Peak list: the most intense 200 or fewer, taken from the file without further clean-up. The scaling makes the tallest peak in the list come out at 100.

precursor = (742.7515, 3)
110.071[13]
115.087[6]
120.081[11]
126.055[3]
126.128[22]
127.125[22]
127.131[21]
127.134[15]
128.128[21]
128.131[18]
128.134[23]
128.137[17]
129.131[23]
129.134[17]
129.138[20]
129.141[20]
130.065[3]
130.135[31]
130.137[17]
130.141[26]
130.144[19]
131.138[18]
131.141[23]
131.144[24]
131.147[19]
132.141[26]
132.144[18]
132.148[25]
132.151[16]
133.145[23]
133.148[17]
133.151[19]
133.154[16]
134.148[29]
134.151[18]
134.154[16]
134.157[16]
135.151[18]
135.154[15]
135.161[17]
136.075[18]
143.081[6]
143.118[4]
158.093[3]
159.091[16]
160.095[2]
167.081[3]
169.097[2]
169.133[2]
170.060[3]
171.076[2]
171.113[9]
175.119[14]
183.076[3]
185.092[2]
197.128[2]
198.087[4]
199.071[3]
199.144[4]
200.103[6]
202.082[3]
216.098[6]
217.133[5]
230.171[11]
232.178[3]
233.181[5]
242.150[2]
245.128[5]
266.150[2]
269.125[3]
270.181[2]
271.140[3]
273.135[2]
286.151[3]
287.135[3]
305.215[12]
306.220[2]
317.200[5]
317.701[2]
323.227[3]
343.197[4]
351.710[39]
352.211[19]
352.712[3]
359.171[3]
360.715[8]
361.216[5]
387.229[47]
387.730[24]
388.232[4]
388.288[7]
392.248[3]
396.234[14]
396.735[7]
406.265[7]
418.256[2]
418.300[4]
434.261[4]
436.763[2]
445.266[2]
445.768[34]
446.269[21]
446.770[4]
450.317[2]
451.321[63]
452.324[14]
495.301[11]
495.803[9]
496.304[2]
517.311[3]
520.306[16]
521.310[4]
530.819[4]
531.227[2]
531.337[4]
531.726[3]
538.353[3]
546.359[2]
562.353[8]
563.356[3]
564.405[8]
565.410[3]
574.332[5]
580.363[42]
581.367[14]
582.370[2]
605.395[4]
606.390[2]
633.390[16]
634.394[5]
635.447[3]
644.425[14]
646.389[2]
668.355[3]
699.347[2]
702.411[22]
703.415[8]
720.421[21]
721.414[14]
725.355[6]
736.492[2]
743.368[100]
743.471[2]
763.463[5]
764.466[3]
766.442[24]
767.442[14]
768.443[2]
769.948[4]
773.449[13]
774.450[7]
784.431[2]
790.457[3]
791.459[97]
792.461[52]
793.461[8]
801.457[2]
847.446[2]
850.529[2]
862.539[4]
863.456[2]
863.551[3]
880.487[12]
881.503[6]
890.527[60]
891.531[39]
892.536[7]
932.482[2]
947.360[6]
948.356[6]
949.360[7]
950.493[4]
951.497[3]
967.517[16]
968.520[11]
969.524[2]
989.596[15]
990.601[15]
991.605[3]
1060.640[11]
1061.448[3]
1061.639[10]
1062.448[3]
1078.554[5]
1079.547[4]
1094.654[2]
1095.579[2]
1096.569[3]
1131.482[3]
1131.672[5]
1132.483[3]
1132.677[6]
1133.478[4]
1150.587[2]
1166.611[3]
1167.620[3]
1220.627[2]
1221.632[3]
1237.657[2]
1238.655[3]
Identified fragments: 115.09 int AA-CO, 126.13 reporter, 127.13 reporter, 127.13 reporter, 127.13 reporter, 128.13 reporter, 128.13 reporter, 128.13 reporter, 128.14 reporter, 129.13 reporter, 129.13 reporter, 129.14 reporter, 129.14 reporter, 130.14 reporter, 130.14 reporter, 130.14 reporter, 130.14 reporter, 131.14 reporter, 131.14 reporter, 131.14 reporter, 131.15 reporter, 132.14 reporter, 132.14 reporter, 132.15 reporter, 132.15 reporter, 133.15 reporter, 133.15 reporter, 133.15 reporter, 133.15 reporter, 134.15 reporter, 134.15 reporter, 134.15 reporter, 134.16 reporter, 135.15 reporter, 135.15 reporter, 135.16 reporter, 143.08 int AA, 143.12 int AV-CO, 159.09 imm. W, 160.10 imm. W M+1, 171.11 int AV, 198.09 int QS-H2O, 199.14 int VV, 200.10 int AQ, 202.08 int SN, 216.10 int QS, 242.15 int VAA, 269.13 int AQS-H2O, 270.18 int AVV, 271.14 int AAQ, 287.14 int AQS, 305.22 cleaved tag, 306.22 cleaved tag M+1, 406.27 b1, 451.32 y1, 452.32 y1 M+1, 520.31 b2, 521.31 b2 M+1, 562.35 y2-H2O, 563.36 y2-H2O M+1, 580.36 y2, 581.37 y2 M+1, 582.37 y2 M+2, 605.40 a3, 633.39 b3, 634.39 b3 M+1, 702.41 b4-H2O, 703.42 b4-H2O M+1, 720.42 b4, 763.46 a5, 764.47 a5 M+1, 766.44 y3, 767.44 y3 M+1, 768.44 y3 M+2, 773.45 b5-H2O, 774.45 b5-H2O M+1, 791.46 b5, 792.46 b5 M+1, 793.46 b5 M+2, 863.46 y4-NH3, 880.49 y4, 890.53 b6, 891.53 b6 M+1, 892.54 b6 M+2, 950.49 y5-NH3, 951.50 y5-NH3 M+1, 967.52 y5, 968.52 y5 M+1, 969.52 y5 M+2, 989.60 b7, 990.60 b7 M+1, 991.61 b7 M+2, 1060.64 b8, 1061.64 b8 M+1, 1078.55 y6-NH3, 1095.58 y6, 1131.67 b9, 1132.68 b9 M+1, 1166.61 y7, 1167.62 y7 M+1, 1220.63 y8-NH3, 1221.63 y8-NH3 M+1, 1237.66 y8, 1238.66 y8 M+1
Peptide: (+304.21)-TNLSAVVAAQSNWEK(+304.21)
Assignment confidence: 99%
Mods: a TMTpro tag on the N-terminus and a TMTpro tag on K15 | Theoretical neutral mass: 2225.2301 Da | Share of listed intensity explained: 69% | Backbone bonds with an ion: 14 of 14 | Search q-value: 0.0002 | Protein match: Signal recognition particle subunit SRP72 (SRP72, O76094) | Residues: 149-163 | Species: Homo sapiens | Neutral mass: 2225.233 Da | Residues whose order the peaks leave open: none

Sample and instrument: In terms of species, the sample is from Homo sapiens. Recorded for this sample: material: cells. Cleavage enzyme: trypsin. Which fragmentation method? HCD.